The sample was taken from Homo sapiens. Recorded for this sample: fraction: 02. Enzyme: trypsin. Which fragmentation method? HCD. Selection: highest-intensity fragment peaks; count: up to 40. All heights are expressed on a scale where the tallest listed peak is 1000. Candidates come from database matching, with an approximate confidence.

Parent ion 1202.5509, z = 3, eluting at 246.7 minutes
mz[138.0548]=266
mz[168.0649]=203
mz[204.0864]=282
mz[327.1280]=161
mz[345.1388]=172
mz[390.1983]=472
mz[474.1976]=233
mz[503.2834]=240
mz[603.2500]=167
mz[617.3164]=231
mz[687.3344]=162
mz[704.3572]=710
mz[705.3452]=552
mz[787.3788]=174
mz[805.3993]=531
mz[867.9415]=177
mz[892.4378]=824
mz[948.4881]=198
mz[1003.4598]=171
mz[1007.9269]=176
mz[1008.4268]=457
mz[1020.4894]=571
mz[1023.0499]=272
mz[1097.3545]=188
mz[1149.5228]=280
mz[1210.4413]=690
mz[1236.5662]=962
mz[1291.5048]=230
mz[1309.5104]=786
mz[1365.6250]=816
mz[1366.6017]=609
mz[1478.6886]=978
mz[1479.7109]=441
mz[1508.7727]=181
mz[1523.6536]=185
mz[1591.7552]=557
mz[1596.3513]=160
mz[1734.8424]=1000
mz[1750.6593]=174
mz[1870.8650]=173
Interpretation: EGSAFEDDDMLVSTTTSNLLLESEQSTSNLNEK isolated at M+1, probability 85%; alternatively none of these, probability 15%
Formula: C148H238N38O64S | Calculated mass: 3603.6258 Da | Intensity explained: 65% | Taxon: Homo sapiens | Measured neutral mass: 3604.631 Da (M+1 peak)
Interpreted peaks:
b4-H2O: 327.1280
b4: 345.1388
y3: 390.1983
b5-H2O: 474.1976
y4: 503.2834
b6-H2O: 603.2500
y5: 617.3164
y6-NH3: 687.3344
y6: 704.3572
y7-H2O: 787.3788
y7: 805.3993
y8: 892.4378
y9-NH3: 1003.4598
y9: 1020.4894
b10: 1097.3545
y10: 1149.5228
b11: 1210.4413
y11: 1236.5662
b12-H2O: 1291.5048
b12: 1309.5104
y12: 1365.6250
y13: 1478.6886
y14: 1591.7552